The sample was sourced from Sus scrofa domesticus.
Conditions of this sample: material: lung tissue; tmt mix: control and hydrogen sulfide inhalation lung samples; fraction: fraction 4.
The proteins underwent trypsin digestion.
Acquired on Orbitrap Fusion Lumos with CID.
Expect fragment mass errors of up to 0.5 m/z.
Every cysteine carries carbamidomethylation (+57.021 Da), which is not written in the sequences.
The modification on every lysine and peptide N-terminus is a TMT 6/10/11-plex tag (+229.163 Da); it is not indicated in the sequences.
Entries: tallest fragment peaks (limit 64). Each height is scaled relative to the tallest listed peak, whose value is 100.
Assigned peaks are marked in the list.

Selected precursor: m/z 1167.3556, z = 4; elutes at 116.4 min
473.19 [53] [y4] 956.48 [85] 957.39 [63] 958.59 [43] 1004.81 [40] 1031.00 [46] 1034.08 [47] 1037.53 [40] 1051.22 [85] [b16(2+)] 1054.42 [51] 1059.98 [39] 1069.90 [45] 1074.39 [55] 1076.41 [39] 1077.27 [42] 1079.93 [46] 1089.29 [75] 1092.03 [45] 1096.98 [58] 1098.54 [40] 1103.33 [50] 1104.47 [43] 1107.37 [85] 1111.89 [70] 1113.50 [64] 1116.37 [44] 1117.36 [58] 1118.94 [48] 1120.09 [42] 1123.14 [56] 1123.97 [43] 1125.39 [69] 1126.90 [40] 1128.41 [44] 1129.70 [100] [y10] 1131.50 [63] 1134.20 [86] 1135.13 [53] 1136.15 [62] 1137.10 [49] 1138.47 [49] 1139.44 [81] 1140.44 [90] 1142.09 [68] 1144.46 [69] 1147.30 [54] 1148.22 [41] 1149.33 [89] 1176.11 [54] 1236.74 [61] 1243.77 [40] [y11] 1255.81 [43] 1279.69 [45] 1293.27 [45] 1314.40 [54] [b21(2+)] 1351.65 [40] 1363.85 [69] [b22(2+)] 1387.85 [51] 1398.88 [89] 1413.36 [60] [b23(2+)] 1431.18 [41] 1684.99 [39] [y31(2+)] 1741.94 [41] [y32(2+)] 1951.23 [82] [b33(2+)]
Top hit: THLYTLILNPDNSFEILVDQAVVNSGNLLNDM(+15.99)TPPVNPSR
ID confidence: good, 90%
PTMs: oxidation on M32; Elemental formula: C203[13C]4H330N53[15N]O66S; Calculated mass: 4665.3951 Da; Backbone bonds with an ion: 10 of 39; Measured neutral mass: 4665.393 Da